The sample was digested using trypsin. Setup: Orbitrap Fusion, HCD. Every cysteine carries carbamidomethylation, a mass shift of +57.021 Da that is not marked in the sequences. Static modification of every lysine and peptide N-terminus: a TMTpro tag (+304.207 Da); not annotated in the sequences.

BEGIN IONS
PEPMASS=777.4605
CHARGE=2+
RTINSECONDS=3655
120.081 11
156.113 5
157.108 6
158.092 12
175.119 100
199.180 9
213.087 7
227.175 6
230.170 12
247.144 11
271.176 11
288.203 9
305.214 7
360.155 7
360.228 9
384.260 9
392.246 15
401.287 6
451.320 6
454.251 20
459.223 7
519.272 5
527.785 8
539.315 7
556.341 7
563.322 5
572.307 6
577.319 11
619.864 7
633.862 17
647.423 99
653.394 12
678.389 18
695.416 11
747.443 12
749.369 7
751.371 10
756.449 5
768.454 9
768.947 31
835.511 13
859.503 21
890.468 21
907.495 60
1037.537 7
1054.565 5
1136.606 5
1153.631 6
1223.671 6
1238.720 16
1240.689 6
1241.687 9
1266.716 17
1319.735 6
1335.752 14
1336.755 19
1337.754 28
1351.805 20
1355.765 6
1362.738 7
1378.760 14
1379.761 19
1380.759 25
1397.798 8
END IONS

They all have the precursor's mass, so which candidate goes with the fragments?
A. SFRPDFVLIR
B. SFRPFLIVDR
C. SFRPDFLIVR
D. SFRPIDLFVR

A, sequence SFRPDFVLIR.

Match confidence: confident
Peak identities: 175.12: y1 | 288.20: y2 | 401.29: y3 | 647.42: y5 | 859.50: y7 | 392.25: b1 | 539.32: b2 | 695.42: b3 | 907.50: b5 | 454.25: b5^2 | 1054.57: b6 | 527.79: b6^2 | 1153.63: b7 | 577.32: b7^2 | 1266.72: b8 | 633.86: b8^2 | 157.11: y1-H2O | 158.09: y1-NH3 | 271.18: y2-NH3 | 384.26: y3-NH3 | 678.39: b3-NH3 | 890.47: b5-NH3 | 1037.54: b6-NH3 | 519.27: b6-NH3^2 | 1136.61: b7-NH3 | 1238.72: a8 | 768.45: prec-H2O^2 | 768.95: prec-NH3^2 | 199.18: internal-LI-CO | 213.09: internal-PD | 227.18: internal-LI | 247.14: internal-FV | 360.16: internal-PDF | 360.23: internal-FVL | 459.22: internal-PDFV | 572.31: internal-PDFVL | 120.08: immonium F | 305.21: tag ion